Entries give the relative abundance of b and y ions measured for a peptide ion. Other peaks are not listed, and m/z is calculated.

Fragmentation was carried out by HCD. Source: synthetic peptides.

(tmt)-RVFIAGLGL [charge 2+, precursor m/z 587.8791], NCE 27
132.102 [7.00] <y1>
189.123 [37.01] <y2>
302.207 [5.00] <y3>
373.250 [9.00] <b4(2+)>
386.271 [5.00] <b1>
408.768 [9.00] <b5(2+)>
430.266 [6.00] <y5>
437.279 [23.00] <b6(2+)>
493.821 [100.00] <b7(2+)>
522.332 [75.98] <b8(2+)>
632.408 [3.00] <b3>
745.492 [7.00] <b4>
789.487 [3.00] <y8>
816.529 [12.00] <b5>
873.551 [17.00] <b6>
986.635 [17.00] <b7>
1043.656 [3.00] <b8>

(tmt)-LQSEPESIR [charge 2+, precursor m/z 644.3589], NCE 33
175.119 [54.00] <y1>
288.203 [7.00] <y2>
343.254 [45.00] <b1>
375.235 [49.00] <y3>
409.206 [1.00] <y7(2+)>
471.313 [24.00] <b2>
558.345 [13.00] <b3>
601.330 [89.01] <y5>
687.387 [100.00] <b4>
730.373 [4.00] <y6>
784.440 [3.00] <b5>
817.405 [17.00] <y7>
913.483 [30.00] <b6>
945.464 [28.00] <y8>
1000.515 [17.00] <b7>
1113.599 [12.00] <b8>

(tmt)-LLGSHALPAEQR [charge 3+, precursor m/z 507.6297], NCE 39
175.119 [14.00] <y1>
300.659 [9.00] <y5(2+)>
303.178 [34.01] <y2>
343.254 [10.00] <b1>
369.229 [100.00] <b5(2+)>
404.748 [29.00] <b6(2+)>
432.220 [4.00] <y3>
456.338 [8.00] <b2>
461.290 [1.00] <b7(2+)>
503.257 [11.00] <y4>
513.360 [27.00] <b3>
600.310 [89.99] <y5>
600.392 [83.98] <b4>
713.394 [21.00] <y6>
737.451 [8.00] <b5>
784.431 [20.00] <y7>
808.488 [5.00] <b6>